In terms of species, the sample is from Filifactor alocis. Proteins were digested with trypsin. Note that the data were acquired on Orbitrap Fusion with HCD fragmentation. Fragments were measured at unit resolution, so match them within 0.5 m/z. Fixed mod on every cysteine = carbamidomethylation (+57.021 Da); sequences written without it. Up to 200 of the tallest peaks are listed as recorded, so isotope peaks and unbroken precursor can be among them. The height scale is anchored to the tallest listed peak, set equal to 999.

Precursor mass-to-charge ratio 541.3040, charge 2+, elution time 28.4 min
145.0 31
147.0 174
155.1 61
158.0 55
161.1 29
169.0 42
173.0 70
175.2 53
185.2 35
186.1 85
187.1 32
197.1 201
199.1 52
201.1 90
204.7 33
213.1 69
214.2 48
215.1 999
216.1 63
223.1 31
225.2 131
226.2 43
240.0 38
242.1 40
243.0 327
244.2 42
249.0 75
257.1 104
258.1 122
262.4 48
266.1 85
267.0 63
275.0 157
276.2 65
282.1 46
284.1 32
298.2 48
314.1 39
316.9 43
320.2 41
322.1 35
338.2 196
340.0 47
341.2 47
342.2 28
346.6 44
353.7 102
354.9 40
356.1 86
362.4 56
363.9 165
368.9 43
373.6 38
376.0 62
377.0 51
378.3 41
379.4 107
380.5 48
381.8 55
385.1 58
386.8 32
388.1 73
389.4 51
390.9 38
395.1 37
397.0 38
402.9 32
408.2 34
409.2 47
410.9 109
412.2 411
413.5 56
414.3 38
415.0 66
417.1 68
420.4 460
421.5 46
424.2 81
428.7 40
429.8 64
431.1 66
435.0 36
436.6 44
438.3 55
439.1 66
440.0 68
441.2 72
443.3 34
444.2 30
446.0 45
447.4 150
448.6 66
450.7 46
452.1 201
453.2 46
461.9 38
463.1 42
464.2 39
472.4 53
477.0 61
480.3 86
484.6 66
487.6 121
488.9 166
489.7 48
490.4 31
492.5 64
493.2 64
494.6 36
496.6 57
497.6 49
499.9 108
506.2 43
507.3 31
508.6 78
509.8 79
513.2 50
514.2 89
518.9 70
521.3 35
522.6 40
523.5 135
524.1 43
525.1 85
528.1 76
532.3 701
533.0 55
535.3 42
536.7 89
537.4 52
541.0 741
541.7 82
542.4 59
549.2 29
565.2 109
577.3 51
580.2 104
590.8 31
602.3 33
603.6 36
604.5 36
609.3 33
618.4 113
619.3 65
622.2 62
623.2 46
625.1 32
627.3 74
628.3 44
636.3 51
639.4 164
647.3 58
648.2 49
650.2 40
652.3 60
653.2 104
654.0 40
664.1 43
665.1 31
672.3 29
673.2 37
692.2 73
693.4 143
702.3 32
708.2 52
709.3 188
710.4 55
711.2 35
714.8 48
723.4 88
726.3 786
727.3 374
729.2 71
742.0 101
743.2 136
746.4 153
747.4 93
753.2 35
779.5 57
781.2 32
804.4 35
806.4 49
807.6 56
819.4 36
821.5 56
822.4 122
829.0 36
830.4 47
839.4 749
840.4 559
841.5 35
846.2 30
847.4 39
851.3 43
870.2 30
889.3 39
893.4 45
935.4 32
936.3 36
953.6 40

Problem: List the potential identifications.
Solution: EIISNLHQK, probability 99%

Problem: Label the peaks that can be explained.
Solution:
* 147.0 = y1+
* 215.1 = a2+
* 243.0 = b2+
* 257.1 = y2-H2O+
* 275.0 = y2+
* 338.2 = b3-H2O+
* 356.1 = b3+
* 363.9 = y6++
* 412.2 = y3+
* 420.4 = y7++
* 525.1 = y4+
* 532.3 = prec-H2O++
* 639.4 = y5+
* 652.3 = b6-H2O+
* 726.3 = y6+
* 727.3 = y6+ isotope
* 839.4 = y7+

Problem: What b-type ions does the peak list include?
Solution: b2 and b3.

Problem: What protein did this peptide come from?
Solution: Serine/threonine phosphatase stp (stp, D6GS85), residues 64 to 72.

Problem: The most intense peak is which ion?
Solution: Peak at m/z 215.1, assigned a2+: the first 2 residues (EI), charge 1+, minus CO.

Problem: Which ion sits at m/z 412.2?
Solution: At m/z 412.2 the ion is y3+, which denotes the last 3 residues (HQK), charge 1+.